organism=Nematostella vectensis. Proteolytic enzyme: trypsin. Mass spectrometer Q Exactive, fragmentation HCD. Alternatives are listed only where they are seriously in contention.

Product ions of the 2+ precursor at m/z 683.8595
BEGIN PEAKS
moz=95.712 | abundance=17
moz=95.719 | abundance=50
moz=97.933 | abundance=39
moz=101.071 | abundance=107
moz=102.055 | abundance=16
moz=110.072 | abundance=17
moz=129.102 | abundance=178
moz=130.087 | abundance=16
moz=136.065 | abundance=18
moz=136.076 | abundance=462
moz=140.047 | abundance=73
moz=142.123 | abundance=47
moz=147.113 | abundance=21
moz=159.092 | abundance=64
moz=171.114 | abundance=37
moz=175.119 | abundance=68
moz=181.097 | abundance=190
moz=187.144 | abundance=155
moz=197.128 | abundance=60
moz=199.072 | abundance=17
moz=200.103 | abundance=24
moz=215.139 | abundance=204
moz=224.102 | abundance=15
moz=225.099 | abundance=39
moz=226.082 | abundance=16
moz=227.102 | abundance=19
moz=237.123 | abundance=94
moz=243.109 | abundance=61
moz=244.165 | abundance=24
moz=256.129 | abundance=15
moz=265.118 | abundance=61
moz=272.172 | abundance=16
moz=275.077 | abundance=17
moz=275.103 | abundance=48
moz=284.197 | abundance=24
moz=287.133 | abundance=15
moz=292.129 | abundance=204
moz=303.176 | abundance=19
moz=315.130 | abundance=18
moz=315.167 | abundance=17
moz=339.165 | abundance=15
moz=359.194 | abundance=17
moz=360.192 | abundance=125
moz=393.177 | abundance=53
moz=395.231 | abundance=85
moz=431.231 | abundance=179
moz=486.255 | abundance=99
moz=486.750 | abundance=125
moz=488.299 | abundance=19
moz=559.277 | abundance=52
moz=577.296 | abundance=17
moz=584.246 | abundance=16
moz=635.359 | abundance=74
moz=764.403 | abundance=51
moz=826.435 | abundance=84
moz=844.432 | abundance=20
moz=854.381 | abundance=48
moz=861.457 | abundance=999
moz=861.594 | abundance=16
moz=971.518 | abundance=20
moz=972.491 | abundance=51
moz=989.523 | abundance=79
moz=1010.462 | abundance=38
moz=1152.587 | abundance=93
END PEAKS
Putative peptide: ITYQPEFK(+57.02)QR, high
Theoretical neutral mass: 1365.7041 Da | Mass error: +0.3 ppm | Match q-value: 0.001 | From protein: Vitellogenin (NEMVEDRAFT_v1g205229, A7S177) | Organism: Nematostella vectensis | Observed mass: 1365.704 Da
Annotated peaks: 101.071 is imm(Q), 102.055 is imm(E), 136.076 is imm(Y), 175.119 is y1, 187.144 is a2, 197.128 is b2-H2O, 215.139 is b2, 227.102 is PE internal, 237.123 is TY-CO internal, 265.118 is TY internal, 292.129 is YQ internal, 303.176 is y2, 360.192 is b3-H2O, 393.177 is TYQ internal, 431.231 is y6++, 486.255 is y7-H2O++, 486.750 is y7-NH3++, 488.299 is y3, 635.359 is y4, 764.403 is y5, 844.432 is y6-NH3, 861.457 is y6, 971.518 is y7-H2O, 972.491 is y7-NH3, 989.523 is y7, 1152.587 is y8